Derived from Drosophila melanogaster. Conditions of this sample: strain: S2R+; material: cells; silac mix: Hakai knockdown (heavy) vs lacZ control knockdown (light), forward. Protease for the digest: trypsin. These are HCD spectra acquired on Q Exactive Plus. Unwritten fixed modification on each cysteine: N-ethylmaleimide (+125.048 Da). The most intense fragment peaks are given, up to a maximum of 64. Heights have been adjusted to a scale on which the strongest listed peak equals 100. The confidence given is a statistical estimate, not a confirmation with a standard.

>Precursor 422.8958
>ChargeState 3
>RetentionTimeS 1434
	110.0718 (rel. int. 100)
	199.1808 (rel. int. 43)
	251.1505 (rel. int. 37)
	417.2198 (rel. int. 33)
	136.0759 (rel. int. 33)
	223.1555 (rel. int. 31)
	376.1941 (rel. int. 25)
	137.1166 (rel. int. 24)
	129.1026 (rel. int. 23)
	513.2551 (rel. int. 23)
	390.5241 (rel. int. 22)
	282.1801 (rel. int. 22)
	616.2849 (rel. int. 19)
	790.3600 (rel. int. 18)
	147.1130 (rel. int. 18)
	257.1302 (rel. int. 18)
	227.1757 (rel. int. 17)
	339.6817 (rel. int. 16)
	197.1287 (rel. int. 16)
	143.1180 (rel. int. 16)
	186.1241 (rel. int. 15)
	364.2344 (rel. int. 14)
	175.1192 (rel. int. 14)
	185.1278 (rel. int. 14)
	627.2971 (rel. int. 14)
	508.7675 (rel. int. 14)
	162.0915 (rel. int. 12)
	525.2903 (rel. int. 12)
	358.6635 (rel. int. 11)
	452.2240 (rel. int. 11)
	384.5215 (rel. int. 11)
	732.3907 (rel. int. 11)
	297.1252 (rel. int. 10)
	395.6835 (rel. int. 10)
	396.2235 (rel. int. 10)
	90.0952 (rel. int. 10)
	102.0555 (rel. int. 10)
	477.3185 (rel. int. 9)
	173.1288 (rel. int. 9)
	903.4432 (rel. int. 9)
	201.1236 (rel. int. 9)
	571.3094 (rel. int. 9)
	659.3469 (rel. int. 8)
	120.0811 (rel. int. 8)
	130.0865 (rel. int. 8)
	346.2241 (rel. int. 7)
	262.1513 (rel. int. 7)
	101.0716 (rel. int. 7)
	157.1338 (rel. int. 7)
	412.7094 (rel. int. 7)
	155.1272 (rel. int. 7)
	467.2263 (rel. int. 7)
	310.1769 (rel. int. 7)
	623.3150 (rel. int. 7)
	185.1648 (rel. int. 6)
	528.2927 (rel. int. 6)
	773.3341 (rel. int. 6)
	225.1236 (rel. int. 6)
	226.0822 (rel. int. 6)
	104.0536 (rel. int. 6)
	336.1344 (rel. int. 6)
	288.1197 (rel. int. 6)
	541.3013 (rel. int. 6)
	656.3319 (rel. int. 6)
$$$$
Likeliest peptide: HLIIYNHNSR
Confidence: 99%
Cleavages seen: 8 of 9 | Species: Drosophila melanogaster | Precursor neutral mass: 1265.666 Da | Residues the ladder does not order: H1-L2
Peak assignments: immonium H (110.0718), int. LI-CO (199.1808), b2 (251.1505), precursor-NH3+++ (417.2198), immonium Y (136.0759), a2 (223.1555), y3 (376.1941), y4 (513.2551), y6 (790.3600), y4++ (257.1302), int. LI (227.1757), b3 (364.2344), y1 (175.1192), y5 (627.2971), y8++ (508.7675), y7++ (452.2240), y6++ (395.6835), b4 (477.3185), y7 (903.4432), b3-H2O (346.2241), y2 (262.1513), y6-NH3 (773.3341)